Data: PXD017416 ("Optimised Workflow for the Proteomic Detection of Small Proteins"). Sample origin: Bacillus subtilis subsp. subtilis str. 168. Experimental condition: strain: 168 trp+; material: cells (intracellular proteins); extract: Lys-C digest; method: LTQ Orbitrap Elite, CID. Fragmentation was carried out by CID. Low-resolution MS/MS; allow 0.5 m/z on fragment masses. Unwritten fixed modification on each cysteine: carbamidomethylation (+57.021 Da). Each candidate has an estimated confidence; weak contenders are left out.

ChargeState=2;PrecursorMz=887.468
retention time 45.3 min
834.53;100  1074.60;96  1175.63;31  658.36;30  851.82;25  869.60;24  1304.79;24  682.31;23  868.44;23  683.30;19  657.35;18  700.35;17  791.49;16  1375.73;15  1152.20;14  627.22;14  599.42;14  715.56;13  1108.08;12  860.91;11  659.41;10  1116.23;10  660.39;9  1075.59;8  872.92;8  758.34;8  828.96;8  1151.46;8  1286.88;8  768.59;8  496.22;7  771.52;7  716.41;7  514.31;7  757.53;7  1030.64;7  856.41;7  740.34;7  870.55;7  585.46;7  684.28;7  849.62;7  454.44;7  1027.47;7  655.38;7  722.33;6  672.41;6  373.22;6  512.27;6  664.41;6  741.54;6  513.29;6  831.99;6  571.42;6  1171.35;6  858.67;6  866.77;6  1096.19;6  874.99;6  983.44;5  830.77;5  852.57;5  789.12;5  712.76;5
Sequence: GIEVAETPSVMGETLIK (prob. 99%)
Formula: C77H132N18O27S
Matched intensity: 35%
Bond coverage: 7 of 16
Taxon: Bacillus subtilis
Measured neutral mass: 1772.921 Da
Peak identities:
834.53;100(unknown)  1074.60;96(y10)  1175.63;31(y11)  658.36;30(unknown)  851.82;25(unknown)  869.60;24(unknown)  1304.79;24(y12)  682.31;23(b7-H2O)  868.44;23(unknown)  683.30;19(unknown)  657.35;18(unknown)  700.35;17(b7)  791.49;16(y7)  1375.73;15(y13)  1152.20;14(unknown)  627.22;14(unknown)  599.42;14(b6)  715.56;13(unknown)  1108.08;12(unknown)  860.91;11(unknown)  659.41;10(unknown)  1116.23;10(unknown)  660.39;9(y6)  1075.59;8(y10 M+1)  872.92;8(unknown)  758.34;8(unknown)  828.96;8(unknown)  1151.46;8(unknown)  1286.88;8(unknown)  768.59;8(unknown)  496.22;7(unknown)  771.52;7(unknown)  716.41;7(unknown)  514.31;7(unknown)  757.53;7(unknown)  1030.64;7(unknown)  856.41;7(a9)  740.34;7(unknown)  870.55;7(unknown)  585.46;7(y5-H2O)  684.28;7(unknown)  849.62;7(unknown)  454.44;7(unknown)  1027.47;7(unknown)  655.38;7(unknown)  722.33;6(unknown)  672.41;6(a7)  373.22;6(y3)  512.27;6(unknown)  664.41;6(unknown)  741.54;6(unknown)  513.29;6(unknown)  831.99;6(unknown)  571.42;6(a6)  1171.35;6(unknown)  858.67;6(unknown)  866.77;6(unknown)  1096.19;6(unknown)  874.99;6(unknown)  983.44;5(b10)  830.77;5(unknown)  852.57;5(unknown)  789.12;5(unknown)  712.76;5(unknown)